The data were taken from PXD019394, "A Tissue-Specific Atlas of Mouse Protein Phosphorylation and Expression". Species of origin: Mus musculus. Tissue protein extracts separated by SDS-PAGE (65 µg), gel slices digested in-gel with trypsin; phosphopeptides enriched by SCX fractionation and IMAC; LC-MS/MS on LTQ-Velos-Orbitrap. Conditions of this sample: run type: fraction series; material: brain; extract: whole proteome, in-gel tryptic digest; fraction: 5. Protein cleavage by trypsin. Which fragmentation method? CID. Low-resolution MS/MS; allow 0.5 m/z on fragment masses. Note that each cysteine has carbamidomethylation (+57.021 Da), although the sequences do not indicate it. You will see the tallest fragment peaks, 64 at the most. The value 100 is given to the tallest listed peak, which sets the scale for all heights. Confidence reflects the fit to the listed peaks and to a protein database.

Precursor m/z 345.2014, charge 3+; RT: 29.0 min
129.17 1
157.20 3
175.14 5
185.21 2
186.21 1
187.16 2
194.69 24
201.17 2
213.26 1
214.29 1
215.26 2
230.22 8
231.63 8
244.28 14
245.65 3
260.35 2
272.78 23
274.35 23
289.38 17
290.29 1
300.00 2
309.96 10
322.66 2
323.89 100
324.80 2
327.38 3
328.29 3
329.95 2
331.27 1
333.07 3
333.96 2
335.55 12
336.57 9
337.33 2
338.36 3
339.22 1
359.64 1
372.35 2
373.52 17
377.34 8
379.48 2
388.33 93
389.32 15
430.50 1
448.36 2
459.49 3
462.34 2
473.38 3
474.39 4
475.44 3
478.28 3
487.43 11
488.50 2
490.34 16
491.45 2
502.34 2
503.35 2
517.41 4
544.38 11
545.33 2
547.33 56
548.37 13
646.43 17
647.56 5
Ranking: {"RGYIGVVNR": "very high, 99%"}
Mods: none | Chemical formula: C45H76N16O12 | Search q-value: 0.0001 | Residues the ladder does not order: R1-Y3
What each peak is:
129.17 1 ?
157.20 3 y1-H2O
175.14 5 y1
185.21 2 ?
186.21 1 ?
187.16 2 ?
194.69 24 y3²⁺
201.17 2 ?
213.26 1 ?
214.29 1 ?
215.26 2 ?
230.22 8 ?
231.63 8 ?
244.28 14 y4²⁺
245.65 3 b4²⁺
260.35 2 ?
272.78 23 y5²⁺
274.35 23 b5²⁺
289.38 17 ?
290.29 1 ?
300.00 2 ?
309.96 10 ?
322.66 2 ?
323.89 100 b6²⁺
324.80 2 ?
327.38 3 ?
328.29 3 ?
329.95 2 ?
331.27 1 ?
333.07 3 ?
333.96 2 ?
335.55 12 ?
336.57 9 ?
337.33 2 ?
338.36 3 ?
339.22 1 ?
359.64 1 ?
372.35 2 ?
373.52 17 b7²⁺
377.34 8 b3
379.48 2 ?
388.33 93 y3
389.32 15 y3 M+1
430.50 1 ?
448.36 2 ?
459.49 3 ?
462.34 2 ?
473.38 3 ?
474.39 4 ?
475.44 3 ?
478.28 3 ?
487.43 11 y4
488.50 2 y4 M+1
490.34 16 b4
491.45 2 b4 M+1
502.34 2 ?
503.35 2 ?
517.41 4 ?
544.38 11 y5
545.33 2 y5 M+1
547.33 56 b5
548.37 13 b5 M+1
646.43 17 b6
647.56 5 b6 M+1